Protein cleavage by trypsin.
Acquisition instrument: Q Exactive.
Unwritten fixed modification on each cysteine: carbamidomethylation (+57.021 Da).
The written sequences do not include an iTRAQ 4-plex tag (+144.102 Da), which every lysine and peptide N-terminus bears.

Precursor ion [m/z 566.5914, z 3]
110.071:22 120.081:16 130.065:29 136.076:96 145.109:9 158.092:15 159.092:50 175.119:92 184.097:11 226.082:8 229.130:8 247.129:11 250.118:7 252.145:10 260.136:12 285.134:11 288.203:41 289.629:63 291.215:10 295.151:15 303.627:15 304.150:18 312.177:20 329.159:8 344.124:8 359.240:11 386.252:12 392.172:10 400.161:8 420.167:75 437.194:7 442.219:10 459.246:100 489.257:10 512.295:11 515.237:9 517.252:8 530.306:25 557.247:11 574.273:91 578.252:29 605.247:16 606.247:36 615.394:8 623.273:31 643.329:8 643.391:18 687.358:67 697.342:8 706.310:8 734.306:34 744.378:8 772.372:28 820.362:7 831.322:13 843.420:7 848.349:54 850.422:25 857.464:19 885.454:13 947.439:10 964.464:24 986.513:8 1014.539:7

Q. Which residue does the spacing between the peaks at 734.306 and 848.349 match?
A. It works out to 114.043, which fits asparagine (N) (residue mass 114.043).

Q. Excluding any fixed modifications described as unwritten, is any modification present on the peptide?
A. Yes. Modification entry: deamidation on N1.

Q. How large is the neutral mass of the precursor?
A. 1696.752 Da, which is the difference m/z − 1.00728 multiplied by 3.

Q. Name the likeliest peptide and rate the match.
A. N[+0.9840]CWQNYLDFHR
Confidence in the match: almost certain, 99%

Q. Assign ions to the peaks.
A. {"175.119": "y1", "312.177": "y2", "459.246": "y3", "574.273": "y4", "687.358": "y5", "850.422": "y6", "964.464": "y7", "260.136": "b1", "420.167": "b2", "606.247": "b3", "734.306": "b4", "848.349": "b5", "158.092": "y1-NH3", "295.151": "y2-NH3", "442.219": "y3-NH3", "557.247": "y4-NH3", "947.439": "y7-NH3", "831.322": "b5-NH3", "392.172": "a2", "578.252": "a3", "706.310": "a4", "285.134": "internal-FH", "400.161": "internal-DFH", "110.071": "imm. H", "120.081": "imm. F", "136.076": "imm. Y", "159.092": "imm. W", "145.109": "whole tag"}